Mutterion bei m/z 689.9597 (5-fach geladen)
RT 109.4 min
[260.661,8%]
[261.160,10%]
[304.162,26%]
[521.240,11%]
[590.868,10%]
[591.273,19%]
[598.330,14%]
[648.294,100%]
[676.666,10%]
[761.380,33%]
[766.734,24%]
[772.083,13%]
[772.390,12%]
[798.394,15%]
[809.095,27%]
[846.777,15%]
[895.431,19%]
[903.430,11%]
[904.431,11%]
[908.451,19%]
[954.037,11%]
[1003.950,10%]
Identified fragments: 304.162 y2 +ER, 591.273 y5 +TAD, 648.294 y6 +G, 761.380 y7 +I, 908.451 y8 +F, 521.240 b6, 809.095 b23+++, 846.777 b24+++ +I, 261.160 internal-IF
Peptide: APTGGHPVVQLHGYMENKPLGLQIFIGTADER (uncertain, 60%); else another sequence or form (uncertain, 40%)
Precursor neutral mass: 3444.762 Da

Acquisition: The sample comes from Mus musculus. The proteins underwent trypsin digestion. Spectra were acquired by HCD fragmentation; the instrument was Orbitrap Exploris 480.